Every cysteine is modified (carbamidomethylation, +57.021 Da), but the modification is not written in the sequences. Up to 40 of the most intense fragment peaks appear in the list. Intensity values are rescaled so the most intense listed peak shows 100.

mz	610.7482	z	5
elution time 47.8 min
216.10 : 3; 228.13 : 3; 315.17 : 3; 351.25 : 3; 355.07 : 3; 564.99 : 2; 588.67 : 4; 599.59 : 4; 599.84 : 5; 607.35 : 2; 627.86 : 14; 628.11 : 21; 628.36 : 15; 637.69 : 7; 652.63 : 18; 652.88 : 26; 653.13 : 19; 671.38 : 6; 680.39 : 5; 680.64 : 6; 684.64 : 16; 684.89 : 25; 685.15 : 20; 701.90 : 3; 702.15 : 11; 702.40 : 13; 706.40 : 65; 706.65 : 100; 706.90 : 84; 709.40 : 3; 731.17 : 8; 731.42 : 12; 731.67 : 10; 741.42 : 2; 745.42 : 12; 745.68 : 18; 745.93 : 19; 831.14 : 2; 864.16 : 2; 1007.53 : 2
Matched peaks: 564.99 (y15^3+) | 588.67 (y16^3+ +A) | 637.69 (y17^3+ +F) | 671.38 (y18^3+ +T) | 228.13 (b3 +AGV) | 315.17 (b4 +S) | 607.35 (parent-17^5+)
Leading candidate: AGVSQVLNRLTFASTLSHLRRVNSPIGR (confidence 90%)
Monoisotopic mass: 3048.7057 Da
Precursor error: -0.4 ppm
Explained intensity: 4%
Backbone bonds with an ion: 6 of 27
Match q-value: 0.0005
Species: Drosophila melanogaster
Order not shown by the fragments: A1-V3, Q5-L10, S14-R28

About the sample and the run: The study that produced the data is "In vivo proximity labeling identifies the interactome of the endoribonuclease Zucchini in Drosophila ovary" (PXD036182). Organism(s): Drosophila melanogaster. Sample conditions: material: ovary; genotype: transgenic Zucchini-TurboID; treatment: bait: Zucchini-TurboID; extract: streptavidin-enriched biotinylated peptides. Proteolytic enzyme: trypsin. The measurements used Orbitrap Eclipse as the mass spectrometer and HCD for fragmentation.